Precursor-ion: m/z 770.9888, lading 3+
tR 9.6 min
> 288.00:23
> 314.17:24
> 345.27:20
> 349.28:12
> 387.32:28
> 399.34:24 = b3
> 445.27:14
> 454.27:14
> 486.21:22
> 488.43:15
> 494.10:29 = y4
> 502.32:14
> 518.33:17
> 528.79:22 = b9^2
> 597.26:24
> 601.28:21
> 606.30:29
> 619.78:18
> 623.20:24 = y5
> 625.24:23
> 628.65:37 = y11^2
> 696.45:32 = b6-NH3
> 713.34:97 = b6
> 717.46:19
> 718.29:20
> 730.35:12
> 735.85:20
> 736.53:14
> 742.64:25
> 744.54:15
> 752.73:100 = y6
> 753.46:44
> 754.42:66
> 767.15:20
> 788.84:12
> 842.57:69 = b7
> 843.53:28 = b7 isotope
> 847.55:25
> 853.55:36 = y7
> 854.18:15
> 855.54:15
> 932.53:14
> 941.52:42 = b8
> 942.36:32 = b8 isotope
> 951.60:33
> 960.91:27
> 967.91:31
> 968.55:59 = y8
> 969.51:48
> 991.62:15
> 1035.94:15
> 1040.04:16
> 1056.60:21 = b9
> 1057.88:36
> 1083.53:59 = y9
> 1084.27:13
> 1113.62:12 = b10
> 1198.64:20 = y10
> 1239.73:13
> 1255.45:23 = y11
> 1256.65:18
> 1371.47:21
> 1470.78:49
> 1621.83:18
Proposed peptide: LERENAEVDGDDDTEEM(ox)EAK
Probability correct: 99%
Mods: oxidation on M17
Precursor mass error: +0.2 ppm
Intensity explained: 43%
Cleavages seen: 12 of 19
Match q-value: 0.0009
Neutral mass: 2309.945 Da
Order taken from the database: L1-R3, E4-A6, M17-K20

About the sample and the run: The protein sample was treated with trypsin for digestion. Tandem mass spectra were obtained on LTQ Orbitrap Elite. Fragments were measured at unit resolution, so match them within 0.5 m/z.